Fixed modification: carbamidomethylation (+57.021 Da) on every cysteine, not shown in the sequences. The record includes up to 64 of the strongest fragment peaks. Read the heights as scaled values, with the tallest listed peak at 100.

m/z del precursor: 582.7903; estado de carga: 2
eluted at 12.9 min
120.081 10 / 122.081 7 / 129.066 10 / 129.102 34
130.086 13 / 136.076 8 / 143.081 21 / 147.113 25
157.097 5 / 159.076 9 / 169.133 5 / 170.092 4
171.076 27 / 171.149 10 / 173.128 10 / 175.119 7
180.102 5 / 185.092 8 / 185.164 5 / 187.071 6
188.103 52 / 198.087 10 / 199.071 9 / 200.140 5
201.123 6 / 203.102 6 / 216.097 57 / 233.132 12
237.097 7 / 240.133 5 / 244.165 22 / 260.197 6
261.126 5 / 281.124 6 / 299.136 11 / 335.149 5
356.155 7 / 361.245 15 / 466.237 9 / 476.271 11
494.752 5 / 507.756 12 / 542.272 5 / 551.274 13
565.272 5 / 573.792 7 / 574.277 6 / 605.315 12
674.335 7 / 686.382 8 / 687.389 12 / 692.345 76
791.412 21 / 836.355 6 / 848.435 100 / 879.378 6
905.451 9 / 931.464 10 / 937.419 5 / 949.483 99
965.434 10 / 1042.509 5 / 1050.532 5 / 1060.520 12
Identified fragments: y8 = 848.44, y9 = 949.48, y6 = 692.35, b2 = 216.10, a2 = 188.10, y1-H2O = 129.10, y1 = 147.11, y7 = 791.41, y3 = 361.25, y1-NH3 = 130.09, y5 = 605.32, y4 = 476.27, b3-H2O = 299.14, y9-H2O = 931.46, b2-H2O = 198.09, b2-NH3 = 199.07, TG internal = 159.08, y9-H2O^2 = 466.24, TT-H2O internal = 185.09, b4-H2O = 356.16, y6-H2O = 674.34, y2 = 260.20, TT internal = 203.10, prec-NH3^2 = 574.28, y10 = 1050.53, GV internal = 157.10
Suggested sequence: NTTGVSEDTLK
ID confidence: 0.99
Modifications: none; Molecular formula: C47H81N13O21; Monoisotopic mass: 1163.5670 Da; Matched intensity: 65%; Backbone bonds with an ion: 10 of 10; Precursor neutral mass: 1163.566 Da; Residues the ladder does not order: none

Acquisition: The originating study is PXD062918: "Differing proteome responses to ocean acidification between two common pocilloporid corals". The sample under study is from Stylophora pistillata. The sample: material: whole body tissue; treatment: seawater pCO2 ~940 ppm; time: 62 days; medium: seawater at 28 C; method: Q Exactive HF, label-free. The digesting enzyme was trypsin. Note that fragmentation was by HCD.